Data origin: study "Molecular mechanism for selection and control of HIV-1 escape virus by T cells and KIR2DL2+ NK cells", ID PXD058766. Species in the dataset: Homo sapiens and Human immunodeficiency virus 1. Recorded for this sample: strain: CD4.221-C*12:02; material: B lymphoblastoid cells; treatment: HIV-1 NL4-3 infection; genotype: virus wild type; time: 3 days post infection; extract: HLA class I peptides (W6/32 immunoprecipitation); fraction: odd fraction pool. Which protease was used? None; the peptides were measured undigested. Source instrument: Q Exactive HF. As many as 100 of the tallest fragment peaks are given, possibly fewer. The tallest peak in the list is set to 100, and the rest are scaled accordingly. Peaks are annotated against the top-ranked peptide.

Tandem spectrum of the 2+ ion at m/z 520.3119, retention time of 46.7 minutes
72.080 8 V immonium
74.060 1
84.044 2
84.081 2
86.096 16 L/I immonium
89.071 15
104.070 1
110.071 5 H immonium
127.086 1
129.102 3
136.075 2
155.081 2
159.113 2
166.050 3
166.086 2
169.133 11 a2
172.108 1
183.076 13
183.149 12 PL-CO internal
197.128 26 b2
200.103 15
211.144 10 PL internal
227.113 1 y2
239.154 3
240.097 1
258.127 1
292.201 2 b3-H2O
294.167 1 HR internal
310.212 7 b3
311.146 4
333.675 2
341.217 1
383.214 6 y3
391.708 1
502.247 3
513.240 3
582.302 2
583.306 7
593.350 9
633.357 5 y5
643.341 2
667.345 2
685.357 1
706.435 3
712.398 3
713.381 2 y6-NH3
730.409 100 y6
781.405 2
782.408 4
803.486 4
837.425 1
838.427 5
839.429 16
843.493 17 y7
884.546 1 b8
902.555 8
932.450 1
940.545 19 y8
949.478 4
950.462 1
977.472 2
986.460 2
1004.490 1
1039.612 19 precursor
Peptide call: VPLPLHRAH, 99%
Molecular formula: C48H78N16O10; Theoretical neutral mass: 1038.6087 Da; Precursor error: +0.5 ppm; Matched intensity: 62%; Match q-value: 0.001; From protein: Alpha-2-HS-glycoprotein (AHSG, P12763); Taxon: Bos taurus; Observed mass: 1038.609 Da; Residues whose order the peaks leave open: L5-H6